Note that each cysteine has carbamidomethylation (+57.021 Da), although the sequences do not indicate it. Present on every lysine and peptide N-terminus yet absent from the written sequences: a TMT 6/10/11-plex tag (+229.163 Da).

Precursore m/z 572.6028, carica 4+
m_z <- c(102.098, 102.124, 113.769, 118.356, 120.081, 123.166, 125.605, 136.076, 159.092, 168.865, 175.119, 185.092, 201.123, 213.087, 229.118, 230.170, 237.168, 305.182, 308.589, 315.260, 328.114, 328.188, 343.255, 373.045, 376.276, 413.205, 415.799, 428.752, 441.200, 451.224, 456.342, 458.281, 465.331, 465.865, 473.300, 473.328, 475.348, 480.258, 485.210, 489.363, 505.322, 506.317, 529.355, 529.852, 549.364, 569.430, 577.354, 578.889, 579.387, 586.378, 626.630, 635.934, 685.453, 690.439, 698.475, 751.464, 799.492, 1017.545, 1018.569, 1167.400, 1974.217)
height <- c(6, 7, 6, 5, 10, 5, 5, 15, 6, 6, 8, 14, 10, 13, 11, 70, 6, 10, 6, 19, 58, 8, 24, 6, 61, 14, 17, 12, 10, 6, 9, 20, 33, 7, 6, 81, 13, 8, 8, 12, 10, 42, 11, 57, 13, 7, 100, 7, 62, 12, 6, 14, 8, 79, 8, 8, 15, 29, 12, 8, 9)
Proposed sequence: IYALPDDLVEVKPK - almost certain, 99%
Monoisotopic mass: 2286.3808 Da
Mass error: +0.6 ppm
Explained intensity: 73%
Order not fixed by the main ion series: P5-D7
Assignments: b3 = 577.354 | y2 = 473.328 | b4 = 690.439 | intact tag = 230.170 | y6^2 = 579.387 | y1 = 376.276 | int(PDD) = 328.114 | y5^2 = 529.852 | b2 = 506.317 | y4^2 = 465.331 | b7 = 1017.545 | b1 = 343.255 | a1 = 315.260 | y3^2 = 415.799 | imm. Y = 136.076 | y7^2 = 635.934 | int(PD-CO) = 185.092 | int(PD) = 213.087 | a3 = 549.364 | int(EVK) = 586.378 | int(DL) = 229.118 | int(DL-CO) = 201.123 | int(LPDD) = 441.200 | int(DLV) = 328.188 | y2^2 = 237.168

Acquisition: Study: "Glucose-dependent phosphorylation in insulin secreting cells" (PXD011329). This sample is of Rattus norvegicus origin. Sample conditions: strain: INS-1E; material: cell lysate; medium: Krebs-Ringer bicarbonate HEPES buffer; multiplexed conditions: high glucose 16.7 mM and low glucose 2.5 mM at 5, 30 and 60 min. Digestion enzyme: trypsin. The instrument used was LTQ Orbitrap Elite.